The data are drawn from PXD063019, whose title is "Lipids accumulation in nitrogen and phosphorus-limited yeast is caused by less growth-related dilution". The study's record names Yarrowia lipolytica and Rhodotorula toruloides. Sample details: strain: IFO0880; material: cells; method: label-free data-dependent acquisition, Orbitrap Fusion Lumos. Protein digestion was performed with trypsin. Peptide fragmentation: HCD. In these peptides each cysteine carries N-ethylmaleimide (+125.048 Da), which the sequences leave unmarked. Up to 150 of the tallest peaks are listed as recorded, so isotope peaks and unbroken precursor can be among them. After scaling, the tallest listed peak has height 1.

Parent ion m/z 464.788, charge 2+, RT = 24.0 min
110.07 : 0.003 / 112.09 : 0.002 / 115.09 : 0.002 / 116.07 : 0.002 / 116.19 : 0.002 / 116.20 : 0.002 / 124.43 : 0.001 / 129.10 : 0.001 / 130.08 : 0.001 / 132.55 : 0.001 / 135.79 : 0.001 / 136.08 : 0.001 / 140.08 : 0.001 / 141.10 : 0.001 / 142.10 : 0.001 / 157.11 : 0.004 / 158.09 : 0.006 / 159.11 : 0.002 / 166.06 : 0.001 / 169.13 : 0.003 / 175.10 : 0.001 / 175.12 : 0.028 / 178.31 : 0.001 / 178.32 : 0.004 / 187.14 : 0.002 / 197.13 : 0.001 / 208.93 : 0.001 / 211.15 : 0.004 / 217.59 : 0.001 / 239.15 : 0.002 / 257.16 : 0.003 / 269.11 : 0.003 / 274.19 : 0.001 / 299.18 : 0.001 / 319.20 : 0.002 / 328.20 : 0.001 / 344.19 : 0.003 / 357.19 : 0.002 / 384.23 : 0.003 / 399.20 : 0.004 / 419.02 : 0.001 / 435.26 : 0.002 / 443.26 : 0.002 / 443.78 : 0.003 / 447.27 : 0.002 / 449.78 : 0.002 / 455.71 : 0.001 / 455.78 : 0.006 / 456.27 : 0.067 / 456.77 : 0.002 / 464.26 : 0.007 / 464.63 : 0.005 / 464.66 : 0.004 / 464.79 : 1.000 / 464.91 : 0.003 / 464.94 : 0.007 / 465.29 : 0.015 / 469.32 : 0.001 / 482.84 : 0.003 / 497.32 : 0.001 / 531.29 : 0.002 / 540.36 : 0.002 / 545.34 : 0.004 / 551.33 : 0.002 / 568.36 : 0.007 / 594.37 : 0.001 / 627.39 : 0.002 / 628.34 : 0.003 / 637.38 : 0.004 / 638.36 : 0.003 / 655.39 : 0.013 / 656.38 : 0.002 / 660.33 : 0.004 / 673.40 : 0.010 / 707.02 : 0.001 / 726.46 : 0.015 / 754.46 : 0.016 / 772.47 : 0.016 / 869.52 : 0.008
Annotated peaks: [(175.12, "y1+ +R"), (274.19, "y2+ +V"), (545.34, "y5+ +LAS"), (673.40, "y6+ +Q"), (772.47, "y7+ +V"), (384.23, "b3+ +RVQ"), (497.32, "b4+ +L"), (568.36, "b5+ +A"), (655.39, "b6+ +S"), (328.20, "b6++"), (754.46, "b7+ +V"), (157.11, "y1-H2O+"), (158.09, "y1-NH3+"), (257.16, "y2-NH3+"), (344.19, "y3-NH3+"), (239.15, "b2-NH3+"), (551.33, "b5-NH3+"), (637.38, "b6-H2O+"), (638.36, "b6-NH3+"), (319.20, "b6-H2O++"), (469.32, "a4+"), (540.36, "a5+"), (627.39, "a6+"), (726.46, "a7+"), (455.78, "precursor-H2O++"), (456.27, "precursor-NH3++"), (464.79, "precursor++"), (112.09, "immonium R-NH3"), (456.77, "precursor-NH3++ isotope"), (465.29, "precursor++ isotope")]
Likeliest peptide: RVQLASVR
Probability: 0.99
Chemical formula: C39H73N15O11
Bond coverage: 7 of 7
Neutral mass: 927.561 Da
Stretches of unproven order: none